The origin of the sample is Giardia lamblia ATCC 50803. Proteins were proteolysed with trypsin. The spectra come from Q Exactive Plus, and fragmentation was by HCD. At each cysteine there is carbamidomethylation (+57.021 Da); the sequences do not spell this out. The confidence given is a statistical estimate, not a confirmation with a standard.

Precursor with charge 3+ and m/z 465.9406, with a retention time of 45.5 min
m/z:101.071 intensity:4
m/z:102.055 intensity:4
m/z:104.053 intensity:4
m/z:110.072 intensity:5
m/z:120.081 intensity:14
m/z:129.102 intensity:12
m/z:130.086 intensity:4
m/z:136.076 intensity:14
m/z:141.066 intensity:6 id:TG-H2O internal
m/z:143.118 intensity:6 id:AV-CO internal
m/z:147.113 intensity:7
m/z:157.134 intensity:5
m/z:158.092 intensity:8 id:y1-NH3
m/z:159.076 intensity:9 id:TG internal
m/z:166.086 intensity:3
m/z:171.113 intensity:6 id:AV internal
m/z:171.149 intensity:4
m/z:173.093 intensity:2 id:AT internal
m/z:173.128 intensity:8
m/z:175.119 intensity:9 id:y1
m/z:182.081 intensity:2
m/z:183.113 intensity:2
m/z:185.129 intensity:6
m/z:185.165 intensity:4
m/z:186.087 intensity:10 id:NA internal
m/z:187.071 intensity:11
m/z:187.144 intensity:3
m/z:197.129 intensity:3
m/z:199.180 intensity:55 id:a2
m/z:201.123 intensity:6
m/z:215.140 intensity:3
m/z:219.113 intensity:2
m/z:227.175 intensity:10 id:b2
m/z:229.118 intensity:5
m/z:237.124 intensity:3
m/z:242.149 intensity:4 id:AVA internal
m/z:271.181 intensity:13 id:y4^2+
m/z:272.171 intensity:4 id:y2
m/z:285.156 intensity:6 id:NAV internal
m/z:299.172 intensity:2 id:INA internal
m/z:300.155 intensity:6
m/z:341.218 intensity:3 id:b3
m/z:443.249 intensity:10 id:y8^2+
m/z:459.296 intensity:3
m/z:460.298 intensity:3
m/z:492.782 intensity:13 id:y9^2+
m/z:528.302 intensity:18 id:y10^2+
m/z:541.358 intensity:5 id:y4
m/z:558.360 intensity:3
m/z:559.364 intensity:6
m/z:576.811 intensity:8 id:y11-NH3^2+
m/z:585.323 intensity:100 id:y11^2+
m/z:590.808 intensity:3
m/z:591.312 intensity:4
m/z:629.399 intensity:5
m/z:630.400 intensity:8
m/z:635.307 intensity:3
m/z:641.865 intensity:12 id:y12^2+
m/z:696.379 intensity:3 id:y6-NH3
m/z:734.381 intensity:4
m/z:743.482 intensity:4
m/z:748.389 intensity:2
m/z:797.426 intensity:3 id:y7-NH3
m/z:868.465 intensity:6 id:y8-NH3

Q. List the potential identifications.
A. LINAVATGDRIPR
Reliability: 99%
Lower-ranked matches: n/a

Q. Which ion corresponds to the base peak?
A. Peak at m/z 585.323, assigned y11^2+: the last 11 residues (NAVATGDRIPR), charge 2+.

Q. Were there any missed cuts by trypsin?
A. 1 missed: after R10.

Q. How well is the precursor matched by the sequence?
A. The error is +0.4 ppm relative to the theoretical m/z of 465.9404.

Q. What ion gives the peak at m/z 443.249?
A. The annotation at m/z 443.249 is y8^2+, which stands for the last 8 residues (ATGDRIPR), charge 2+.